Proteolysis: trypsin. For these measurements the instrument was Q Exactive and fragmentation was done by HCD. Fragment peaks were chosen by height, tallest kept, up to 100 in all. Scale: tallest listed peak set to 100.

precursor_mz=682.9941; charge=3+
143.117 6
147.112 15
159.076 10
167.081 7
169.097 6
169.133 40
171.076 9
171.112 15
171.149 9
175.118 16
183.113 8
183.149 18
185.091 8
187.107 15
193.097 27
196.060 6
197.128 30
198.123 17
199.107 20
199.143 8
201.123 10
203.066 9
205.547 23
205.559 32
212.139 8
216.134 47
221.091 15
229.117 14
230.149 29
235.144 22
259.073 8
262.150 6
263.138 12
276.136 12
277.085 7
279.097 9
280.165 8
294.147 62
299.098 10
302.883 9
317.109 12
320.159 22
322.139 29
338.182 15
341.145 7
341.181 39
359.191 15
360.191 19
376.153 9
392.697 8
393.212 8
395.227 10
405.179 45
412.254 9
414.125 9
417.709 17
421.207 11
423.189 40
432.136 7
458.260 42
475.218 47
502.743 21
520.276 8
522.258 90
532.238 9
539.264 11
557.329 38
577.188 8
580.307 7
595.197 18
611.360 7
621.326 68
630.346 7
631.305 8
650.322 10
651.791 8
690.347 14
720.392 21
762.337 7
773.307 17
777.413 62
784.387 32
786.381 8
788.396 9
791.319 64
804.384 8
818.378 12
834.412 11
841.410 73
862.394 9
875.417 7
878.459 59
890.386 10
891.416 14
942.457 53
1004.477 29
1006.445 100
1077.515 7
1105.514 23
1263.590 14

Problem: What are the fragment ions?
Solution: y1 = 147.112, y2 = 294.147, y3 = 423.189, y4 = 522.258, y5 = 621.326, y6 = 784.387, y6^2+ = 392.697, y7 = 841.410, y7^2+ = 421.207, y8 = 942.457, b2 = 216.134, b4 = 412.254, b6 = 690.347, b8 = 804.384, b9 = 891.416, b10 = 1006.445, b11 = 1105.514, b13 = 1263.590, y2-CH4SO = 230.149, y2-H2O = 276.136, y3-CH4SO = 359.191, y3-H2O = 405.179, y4-CH4SO = 458.260, y5-CH4SO = 557.329, y6-CH4SO = 720.392, y7-CH4SO = 777.413, y8-CH4SO = 878.459, b2-H2O = 198.123, b2-NH3 = 199.107, b4-NH3 = 395.227, b8-H2O = 786.381, a11 = 1077.515, int. DGGS = 317.109, int. GYV = 320.159, int. TGY = 322.139, int. PVY = 360.191, int. VEM[Oxidation] = 376.153, int. PVYD = 475.218, int. PVYDG = 532.238

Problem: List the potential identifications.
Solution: SKPVYDGGSDVTGYVVEM[Oxidation]K (confidence 99%)

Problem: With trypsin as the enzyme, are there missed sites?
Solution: No.

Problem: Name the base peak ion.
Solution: m/z: 1006.445 | Ion: b10 | Description: the first 10 residues (SKPVYDGGSD), charge 1+

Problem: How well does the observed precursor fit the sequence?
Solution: We calculate m/z 682.9945, so the error is -0.5 ppm.